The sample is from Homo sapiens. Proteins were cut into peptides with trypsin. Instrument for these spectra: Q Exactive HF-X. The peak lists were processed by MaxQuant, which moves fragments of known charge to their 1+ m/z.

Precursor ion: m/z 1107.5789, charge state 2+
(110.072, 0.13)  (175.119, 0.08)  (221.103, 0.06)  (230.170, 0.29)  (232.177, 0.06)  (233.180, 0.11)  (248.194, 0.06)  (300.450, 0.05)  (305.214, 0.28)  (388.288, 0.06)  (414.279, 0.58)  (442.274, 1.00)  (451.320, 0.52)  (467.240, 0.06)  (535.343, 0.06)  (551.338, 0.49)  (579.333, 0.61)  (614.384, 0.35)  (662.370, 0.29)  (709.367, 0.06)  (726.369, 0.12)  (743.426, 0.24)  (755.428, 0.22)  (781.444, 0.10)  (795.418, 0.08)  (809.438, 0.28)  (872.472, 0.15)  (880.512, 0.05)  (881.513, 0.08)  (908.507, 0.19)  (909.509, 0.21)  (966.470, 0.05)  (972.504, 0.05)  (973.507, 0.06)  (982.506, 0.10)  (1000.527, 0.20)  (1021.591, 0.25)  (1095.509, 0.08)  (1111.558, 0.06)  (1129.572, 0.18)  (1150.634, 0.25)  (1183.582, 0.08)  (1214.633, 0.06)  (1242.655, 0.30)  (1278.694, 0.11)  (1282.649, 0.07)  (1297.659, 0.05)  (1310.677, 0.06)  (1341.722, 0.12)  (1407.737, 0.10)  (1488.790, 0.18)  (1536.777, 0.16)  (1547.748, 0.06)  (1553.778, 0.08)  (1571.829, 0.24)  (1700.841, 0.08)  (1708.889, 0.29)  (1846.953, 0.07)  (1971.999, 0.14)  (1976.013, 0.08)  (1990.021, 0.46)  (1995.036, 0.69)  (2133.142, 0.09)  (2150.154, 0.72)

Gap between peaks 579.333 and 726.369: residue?
Subtraction gives 147.036, which matches the residue mass of methionine (M) with oxidation (147.035).

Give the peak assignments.
110.072: immonium H, 305.214: cleaved tag, 414.279: a1, 442.274: b1, 451.320: y1, 551.338: a2, 579.333: b2, 614.384: y2, 662.370: b3-64, 726.369: b3, 743.426: y3, 809.438: b4-64, 872.472: y4, 908.507: b5-64, 909.509: b5-64 isotope, 972.504: b5, 973.507: b5 isotope, 1000.527: y5, 1021.591: b6-64, 1111.558: y6-18, 1129.572: y6, 1150.634: b7-64, 1214.633: b7, 1242.655: y7, 1278.694: b8-64, 1341.722: y8, 1407.737: b9-64, 1488.790: y9, 1536.777: b10-64, 1571.829: y10-64, 1708.889: y11-64

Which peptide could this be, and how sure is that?
[TMTpro]-HHM[Oxidation]FVLEQEEYK[TMTpro]
Probability: 0.99

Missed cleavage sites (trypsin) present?
No.

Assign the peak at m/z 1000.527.
m/z 1000.527, ion y5, the last 5 residues (QEEYK), charge 1+.

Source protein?
Myosin-2 (MYH2, Q9UKX2), residues 494 to 505 (not unique: other genes encoding it, 7).

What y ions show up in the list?
y1, y2, y3, y4, y5, y6, y7, y8 and y9.